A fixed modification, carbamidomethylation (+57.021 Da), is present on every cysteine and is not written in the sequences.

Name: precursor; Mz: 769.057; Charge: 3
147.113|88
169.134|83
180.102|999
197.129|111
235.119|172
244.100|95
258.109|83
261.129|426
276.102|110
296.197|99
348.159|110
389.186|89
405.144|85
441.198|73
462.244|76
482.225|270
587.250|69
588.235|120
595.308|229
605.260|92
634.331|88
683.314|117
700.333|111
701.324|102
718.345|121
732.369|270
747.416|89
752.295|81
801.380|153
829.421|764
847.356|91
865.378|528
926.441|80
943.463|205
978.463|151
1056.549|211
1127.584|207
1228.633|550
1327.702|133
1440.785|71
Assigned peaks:
y1 147.113
y4 482.225
y5 595.308
y6 732.369
y7 829.421
y8 943.463
y9 1056.549
y10 1127.584
y11 1228.633
y12 1327.702
y13 1440.785
b2 261.129
b3 389.186
b5 605.260
b6 718.345
b7 865.378
b8 978.463
y8-NH3 926.441
b2-CH4SO 197.129
b5-H2O 587.250
b5-NH3 588.235
b6-H2O 700.333
b6-NH3 701.324
b7-CH4SO 801.380
PH internal 235.119
QE internal 258.109
M(+15.99)Q internal 276.102
SLM(+15.99) internal 348.159
M(+15.99)QE internal 405.144
LNPH internal 462.244
PHIGYD internal 683.314
Best match: IM(+15.99)QESLM(+15.99)LVTALNPHIGYDK (confidence 0.99)
Modified residues: oxidation on M2 and oxidation on M7
Molecular formula: C101H165N25O32S2
Share of listed intensity explained: 78%
Residues whose order the peaks leave open: I1-M2, E4-S5, G17-D19

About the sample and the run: Species in the dataset: Spodoptera frugiperda and Trichoplusia ni. Recorded for this sample: strain: Sf21; material: cells; extract: tryptic peptides, high pH reversed-phase prefractionated; method: MaxQuant Andromeda peak list, HCD FTMS. Digestion protease: trypsin. The peak lists were processed by MaxQuant, which moves fragments of known charge to their 1+ m/z.